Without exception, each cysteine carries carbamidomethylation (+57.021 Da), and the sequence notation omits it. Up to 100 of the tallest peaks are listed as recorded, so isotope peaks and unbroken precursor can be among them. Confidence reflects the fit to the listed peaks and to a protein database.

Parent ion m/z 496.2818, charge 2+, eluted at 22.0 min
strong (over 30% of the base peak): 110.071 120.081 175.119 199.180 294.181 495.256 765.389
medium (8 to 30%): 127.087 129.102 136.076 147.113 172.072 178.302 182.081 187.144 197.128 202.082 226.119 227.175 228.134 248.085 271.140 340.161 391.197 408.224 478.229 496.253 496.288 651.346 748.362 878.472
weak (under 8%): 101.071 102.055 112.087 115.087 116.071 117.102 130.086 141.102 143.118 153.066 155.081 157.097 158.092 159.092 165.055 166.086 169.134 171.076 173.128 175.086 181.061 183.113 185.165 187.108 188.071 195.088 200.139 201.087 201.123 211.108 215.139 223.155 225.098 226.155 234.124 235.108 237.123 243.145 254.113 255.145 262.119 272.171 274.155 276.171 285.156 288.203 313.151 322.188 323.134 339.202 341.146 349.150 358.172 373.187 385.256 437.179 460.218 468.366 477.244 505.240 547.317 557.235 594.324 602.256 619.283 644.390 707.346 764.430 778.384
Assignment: IINGVSNFK
Est. probability: 99%
Intensity explained: 41% | Bond coverage: 7 of 8 | Residues whose order the peaks leave open: V5-S6
Assignments:
immonium F: 120.081
y1-H2O: 129.102
y1-NH3: 130.086
y1: 147.113
a2: 199.180
b2: 227.175
internal NGV: 271.140
y2-H2O: 276.171
internal ING: 285.156
y2: 294.181
internal SNF: 349.150
internal NGVS: 358.172
y3-NH3: 391.197
y3: 408.224
y4-H2O: 477.244
y4-NH3: 478.229
y5: 594.324
y6: 651.346
y7-NH3: 748.362
y7: 765.389
y8: 878.472

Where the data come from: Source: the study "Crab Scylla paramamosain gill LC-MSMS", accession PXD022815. Origin (species): Scylla paramamosain. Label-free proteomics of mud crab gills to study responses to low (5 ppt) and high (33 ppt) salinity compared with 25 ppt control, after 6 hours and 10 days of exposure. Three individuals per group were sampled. Gill proteins extracted with 8 M urea and sonication, cleaned up, separated by SDS-PAGE in five fractions, in-gel trypsin digestion, fractions pooled; C18 nanoLC with 194 min gradient on Orbitrap Fusion Lumos, DDA HCD; MaxQuant LFQ. The protease used was trypsin. Fragmentation by HCD; spectra measured on Orbitrap Fusion Lumos.